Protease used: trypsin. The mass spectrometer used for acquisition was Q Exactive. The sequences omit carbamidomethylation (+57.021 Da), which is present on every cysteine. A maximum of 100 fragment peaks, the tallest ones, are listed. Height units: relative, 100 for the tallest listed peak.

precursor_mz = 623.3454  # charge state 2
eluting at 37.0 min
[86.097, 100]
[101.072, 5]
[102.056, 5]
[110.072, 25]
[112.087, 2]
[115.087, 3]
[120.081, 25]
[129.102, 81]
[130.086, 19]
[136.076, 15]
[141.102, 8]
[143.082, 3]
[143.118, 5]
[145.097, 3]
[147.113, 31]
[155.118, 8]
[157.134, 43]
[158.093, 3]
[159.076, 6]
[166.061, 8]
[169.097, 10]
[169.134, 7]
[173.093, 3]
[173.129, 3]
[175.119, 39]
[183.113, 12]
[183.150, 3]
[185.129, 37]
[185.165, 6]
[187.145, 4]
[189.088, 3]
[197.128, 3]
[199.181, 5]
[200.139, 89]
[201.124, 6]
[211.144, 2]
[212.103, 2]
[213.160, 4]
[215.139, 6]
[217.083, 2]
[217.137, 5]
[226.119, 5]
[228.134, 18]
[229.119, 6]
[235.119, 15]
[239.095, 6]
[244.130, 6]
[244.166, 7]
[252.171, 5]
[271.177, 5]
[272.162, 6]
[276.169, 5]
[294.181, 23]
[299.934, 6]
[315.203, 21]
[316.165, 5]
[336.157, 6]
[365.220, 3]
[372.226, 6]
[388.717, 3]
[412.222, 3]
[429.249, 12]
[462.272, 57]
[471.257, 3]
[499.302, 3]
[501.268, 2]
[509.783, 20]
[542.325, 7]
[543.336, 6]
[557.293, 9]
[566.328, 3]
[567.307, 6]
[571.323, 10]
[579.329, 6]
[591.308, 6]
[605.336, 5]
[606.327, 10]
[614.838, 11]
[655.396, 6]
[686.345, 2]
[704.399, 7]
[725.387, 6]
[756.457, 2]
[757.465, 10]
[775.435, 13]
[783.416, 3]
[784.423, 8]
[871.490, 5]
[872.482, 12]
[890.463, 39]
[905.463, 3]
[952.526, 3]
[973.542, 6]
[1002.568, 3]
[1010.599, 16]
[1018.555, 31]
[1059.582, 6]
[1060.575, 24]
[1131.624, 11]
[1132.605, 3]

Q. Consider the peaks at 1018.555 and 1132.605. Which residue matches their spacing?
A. Between the peaks lies a gap of 114.050, matching asparagine (N), for which the residue mass is 114.043.

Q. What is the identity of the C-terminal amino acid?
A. R (arginine).

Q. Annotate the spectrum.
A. 175.12 y1+ +R, 462.27 y4+ +TSV, 591.31 y5+ +E, 905.46 y9+, 1018.56 y10+ +I, 509.78 y10++, 1132.61 y11+ +N, 228.13 b2+ +LN, 784.42 b8+, 158.09 y1-NH3+, 501.27 y10-NH3++, 200.14 a2+, 614.84 prec-NH3++, 272.16 int(IGT), 86.10 L/I immonium, 102.06 E immonium, 112.09 R-NH3 immonium

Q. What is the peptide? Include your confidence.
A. LNIGTGVETSVR (very likely)

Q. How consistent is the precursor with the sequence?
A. The calculated m/z equals 623.3435; accordingly, the error equals +3.0 ppm.

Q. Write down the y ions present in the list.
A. y1, y4, y5, y9, y10 and y11.

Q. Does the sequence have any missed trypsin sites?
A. No, none.